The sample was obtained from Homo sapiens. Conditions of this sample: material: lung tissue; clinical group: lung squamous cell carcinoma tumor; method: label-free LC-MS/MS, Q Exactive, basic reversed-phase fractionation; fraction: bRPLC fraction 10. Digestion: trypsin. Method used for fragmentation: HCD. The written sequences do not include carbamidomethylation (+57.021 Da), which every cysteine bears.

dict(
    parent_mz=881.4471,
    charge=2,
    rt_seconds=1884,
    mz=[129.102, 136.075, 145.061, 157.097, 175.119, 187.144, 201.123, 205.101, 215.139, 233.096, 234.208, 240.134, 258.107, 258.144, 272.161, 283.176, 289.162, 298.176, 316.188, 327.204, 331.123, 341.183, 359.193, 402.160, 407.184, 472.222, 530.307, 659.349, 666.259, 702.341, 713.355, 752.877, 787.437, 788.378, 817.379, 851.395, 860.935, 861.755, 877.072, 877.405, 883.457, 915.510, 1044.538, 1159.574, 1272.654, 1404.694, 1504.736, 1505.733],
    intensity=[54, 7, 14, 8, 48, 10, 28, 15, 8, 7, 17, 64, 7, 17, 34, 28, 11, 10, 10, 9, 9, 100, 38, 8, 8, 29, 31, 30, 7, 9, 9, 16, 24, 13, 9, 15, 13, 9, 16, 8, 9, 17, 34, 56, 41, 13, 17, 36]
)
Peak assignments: 175.119 y1, 289.162 y2, 530.307 y4, 659.349 y5, 787.437 y6, 915.510 y7, 1044.538 y8, 1159.574 y9, 1272.654 y10, 702.341 y11++, 1504.736 y12, 752.877 y12++, 145.061 b1, 258.144 b2, 359.193 b3, 240.134 b2-H2O, 341.183 b3-H2O, 472.222 b4-H2O, 187.144 internal-IT-CO, 205.101 internal-TM-CO, 215.139 internal-IT, 233.096 internal-TM, 258.107 internal-EQ
Call: (+43.01)-TITMLDEQKEQLNR [secure]
Mods: carbamylation on the N-terminus | Molecular formula: C72H124N22O27S | Calculated monoisotopic mass: 1760.8727 Da | Explained intensity: 62% | Organism: Homo sapiens | Measured neutral mass: 1760.880 Da | Residues whose order the peaks leave open: Q11-L12